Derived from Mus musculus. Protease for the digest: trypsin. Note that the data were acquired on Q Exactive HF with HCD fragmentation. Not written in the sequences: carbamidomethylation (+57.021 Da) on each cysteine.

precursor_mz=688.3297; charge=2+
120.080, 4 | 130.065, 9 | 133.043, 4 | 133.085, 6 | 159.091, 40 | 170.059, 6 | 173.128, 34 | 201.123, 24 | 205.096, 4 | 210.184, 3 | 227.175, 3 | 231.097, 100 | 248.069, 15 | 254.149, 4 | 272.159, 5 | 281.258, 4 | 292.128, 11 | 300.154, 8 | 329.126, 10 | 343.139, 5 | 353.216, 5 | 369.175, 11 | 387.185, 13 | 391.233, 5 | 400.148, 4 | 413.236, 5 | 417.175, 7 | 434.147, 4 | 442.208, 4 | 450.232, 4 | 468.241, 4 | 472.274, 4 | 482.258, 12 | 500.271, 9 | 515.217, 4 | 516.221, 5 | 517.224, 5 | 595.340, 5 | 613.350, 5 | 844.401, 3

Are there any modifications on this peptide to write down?
Nope.

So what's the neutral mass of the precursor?
M = (m/z − 1.00728) × 2 = 1374.645 Da.

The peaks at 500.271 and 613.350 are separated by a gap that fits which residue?
The gap amounts to 113.079; the matching residue is leucine or isoleucine (L/I) at residue mass 113.084.

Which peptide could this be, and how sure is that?
SLADLIVSCWPD (prob. 0.99)

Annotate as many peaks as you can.
133.043  imm(C(cam))
159.091  imm(W)
173.128  a2+
201.123  b2+
227.175  internal LI
231.097  y2+
248.069  internal SC
254.149  b3-H2O+
272.159  b3+
300.154  internal LAD
369.175  b4-H2O+
387.185  b4+
413.236  internal LADL
417.175  y3+
434.147  internal SCW
472.274  a5+
482.258  b5-H2O+
500.271  b5+
595.340  b6-H2O+
613.350  b6+

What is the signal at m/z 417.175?
That peak, m/z 417.175, is y3+: the last 3 residues (WPD), charge 1+.

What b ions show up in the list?
b2, b3, b4, b5 and b6.